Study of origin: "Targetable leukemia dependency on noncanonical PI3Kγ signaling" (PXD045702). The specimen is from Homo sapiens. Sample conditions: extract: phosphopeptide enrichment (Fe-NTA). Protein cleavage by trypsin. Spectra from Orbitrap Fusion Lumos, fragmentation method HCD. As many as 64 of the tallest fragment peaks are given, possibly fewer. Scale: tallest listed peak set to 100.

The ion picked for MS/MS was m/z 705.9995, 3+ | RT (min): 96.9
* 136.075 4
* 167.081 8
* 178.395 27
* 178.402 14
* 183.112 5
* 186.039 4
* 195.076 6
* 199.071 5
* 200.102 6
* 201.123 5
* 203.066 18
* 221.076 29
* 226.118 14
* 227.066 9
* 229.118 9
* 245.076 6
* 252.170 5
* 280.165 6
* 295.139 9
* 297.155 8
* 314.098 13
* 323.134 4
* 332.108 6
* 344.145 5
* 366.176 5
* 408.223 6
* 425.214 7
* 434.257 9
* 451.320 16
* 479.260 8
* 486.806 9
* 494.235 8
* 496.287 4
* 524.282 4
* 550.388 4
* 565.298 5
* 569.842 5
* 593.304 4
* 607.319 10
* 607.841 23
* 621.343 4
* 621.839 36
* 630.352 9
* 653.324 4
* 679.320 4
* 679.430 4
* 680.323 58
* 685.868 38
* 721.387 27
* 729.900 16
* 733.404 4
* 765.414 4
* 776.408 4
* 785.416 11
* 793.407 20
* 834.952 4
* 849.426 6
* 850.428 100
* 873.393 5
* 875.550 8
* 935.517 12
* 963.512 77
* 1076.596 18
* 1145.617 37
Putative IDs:
* [+304.2071]-EMDLGLLS[+79.9663]PQAQVEDS - near certain, 99%
Modified residues: a TMTpro tag on the N-terminus and phosphorylation on S8 | Elemental formula: C80[13C]7H144N19[15N]2O35PS | Calculated monoisotopic mass: 2114.9768 Da | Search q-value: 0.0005 | Organism: Homo sapiens | Observed mass: 2114.977 Da | Order not shown by the fragments: P9-E14, D15-S16
Peak annotations: {"y2": 221.076, "y8": 873.393, "b1": 434.257, "b2": 565.298, "b3": 680.323, "b4": 793.407, "b5": 850.428, "b6": 963.512, "b7": 1076.596, "y2-18": 203.066, "y3-18": 332.108, "b8-98": 1145.617, "a4": 765.414, "a6": 935.517, "int. QA": 200.102, "int. DL-28": 201.123, "int. PQ": 226.118, "int. ED-18": 227.066, "int. DL": 229.118, "int. ED": 245.076, "int. PQA": 297.155, "int. VED": 344.145, "int. PQAQ": 425.214, "int. PQAQV": 524.282, "int. PQAQVE": 653.324}